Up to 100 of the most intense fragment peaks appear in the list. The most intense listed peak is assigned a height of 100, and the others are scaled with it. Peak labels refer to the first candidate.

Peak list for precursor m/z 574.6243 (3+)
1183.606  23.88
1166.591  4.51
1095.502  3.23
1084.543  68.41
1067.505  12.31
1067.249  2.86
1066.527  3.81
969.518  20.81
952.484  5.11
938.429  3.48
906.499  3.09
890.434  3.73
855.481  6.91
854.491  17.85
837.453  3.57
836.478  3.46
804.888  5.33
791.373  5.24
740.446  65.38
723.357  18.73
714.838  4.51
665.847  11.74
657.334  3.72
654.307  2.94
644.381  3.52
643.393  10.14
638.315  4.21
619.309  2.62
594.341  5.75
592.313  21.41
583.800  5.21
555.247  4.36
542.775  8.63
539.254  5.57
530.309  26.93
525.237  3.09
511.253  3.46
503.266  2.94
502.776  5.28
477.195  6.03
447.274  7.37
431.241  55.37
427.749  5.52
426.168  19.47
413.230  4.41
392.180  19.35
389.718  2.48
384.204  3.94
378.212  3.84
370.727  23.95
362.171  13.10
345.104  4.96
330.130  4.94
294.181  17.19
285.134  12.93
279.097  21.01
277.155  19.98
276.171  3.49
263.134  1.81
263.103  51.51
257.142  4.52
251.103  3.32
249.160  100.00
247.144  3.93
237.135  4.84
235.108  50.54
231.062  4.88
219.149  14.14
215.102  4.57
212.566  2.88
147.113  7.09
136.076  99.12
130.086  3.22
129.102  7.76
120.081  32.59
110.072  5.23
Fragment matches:
y1 +K	147.113
y2 +F	294.181
y3 +H	431.241
y4 +V	530.309
y5 +L	643.393
y6 +P	740.446
y6++	370.727
y7 +N	854.491
y7++	427.749
y8 +D	969.518
y9 +D	1084.543
y9++	542.775
y10 +V	1183.606
y10++	592.313
y11++ +F	665.847
y12++ +D	723.357
y13++ +Y	804.888
b2 +LY	277.155
b3 +D	392.180
b4 +F	539.254
b5 +V	638.315
b12++	714.838
y1-H2O	129.102
y1-NH3	130.086
y2-H2O	276.171
y3-H2O	413.230
y4-NH3++	257.142
y7-NH3	837.453
y8-NH3	952.484
y9-H2O	1066.527
y9-NH3	1067.505
y10-NH3	1166.591
y10-NH3++	583.800
y11-NH3++	657.334
a2	249.160
a4	511.253
internal VD	215.102
internal FV-CO	219.149
internal DD	231.062
internal DF-CO	235.108
internal VH	237.135
internal FV	247.144
internal YD-CO	251.103
internal DF	263.103
internal YD	279.097
internal HF	285.134
internal VDD	330.130
internal DDN	345.104
internal DFV	362.171
internal VHF	384.204
internal YDF	426.168
internal PLVH	447.274
internal DFVD	477.195
internal YDFV	525.237
internal PLVHF	594.341
imm H	110.072
imm F	120.081
imm Y	136.076
Peptide: LYDFVDDNPLVHFK
Probability: 99%
Formula: C82H116N18O23 | Error: +2.9 ppm | Intensity explained: 94% | Bonds covered: 13 of 13 | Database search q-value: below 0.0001 | Species: Cellulophaga lytica | Order not shown by the fragments: none

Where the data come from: Species listed for the study: Cellulophaga lytica and Pseudosulfitobacter pseudonitzschiae. Conditions of this sample: material: cells from agar colonies; medium: RMAR agar (1.2% agar). Enzymatic digestion was performed using trypsin. The peptide ions were fragmented by HCD; the mass spectrometer was Orbitrap Exploris 480.